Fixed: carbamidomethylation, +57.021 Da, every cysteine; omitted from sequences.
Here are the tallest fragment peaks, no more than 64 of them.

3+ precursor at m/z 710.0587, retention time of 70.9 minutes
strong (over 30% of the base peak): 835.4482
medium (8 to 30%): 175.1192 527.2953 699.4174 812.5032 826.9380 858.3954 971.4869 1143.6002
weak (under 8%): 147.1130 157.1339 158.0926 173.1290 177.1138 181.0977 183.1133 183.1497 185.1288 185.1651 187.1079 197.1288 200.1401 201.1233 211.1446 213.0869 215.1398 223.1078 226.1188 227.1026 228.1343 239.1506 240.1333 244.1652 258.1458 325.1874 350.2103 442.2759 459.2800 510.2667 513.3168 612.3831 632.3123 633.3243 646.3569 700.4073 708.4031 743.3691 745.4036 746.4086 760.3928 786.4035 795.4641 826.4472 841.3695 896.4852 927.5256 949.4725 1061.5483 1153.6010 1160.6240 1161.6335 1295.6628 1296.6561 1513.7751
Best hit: [Acetyl]-RFIRGVVDSEDIPLNLSR
Est. probability: 90%
Also possible: none in contention
Mods: acetylation on the N-terminus
Formula: C93H154N28O29
Calculated monoisotopic mass: 2127.1437 Da
Error: +5.0 ppm
Explained intensity: 57%
Source protein: Heat shock protein 75 kDa, mitochondrial (TRAP1, Q12931)
Location: 385-402
Species: Homo sapiens
Measured neutral mass: 2127.154 Da
Order not shown by the fragments: R1-I3, G5-D8, S9-E10, P13-S17
Marked peaks: 158.0926 [y1-NH3] | 173.1290 [int LS-CO] | 175.1192 [y1] | 183.1133 [int LS-H2O] | 183.1497 [int IP-CO] | 200.1401 [int LN-CO] | 201.1233 [int LS] | 211.1446 [int IP] | 228.1343 [int LN] | 325.1874 [int PLN] | 350.2103 [y6^2] | 459.2800 [b3] | 699.4174 [y6] | 795.4641 [y7-NH3] | 812.5032 [y7] | 826.4472 [y15-H2O^2] | 826.9380 [y15-NH3^2] | 835.4482 [y15^2] | 927.5256 [y8] | 1143.6002 [y10] | 1513.7751 [y14]

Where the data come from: Species: Homo sapiens. Conditions of this sample: material: lymph node metastasis tissue; clinical group: metastatic melanoma; extract: tryptic peptides, SCX fractionated; method: nano-LC C18, Q Exactive top10 DDA; fraction: SCX fraction 100 mM KCl. Fragmentation = HCD.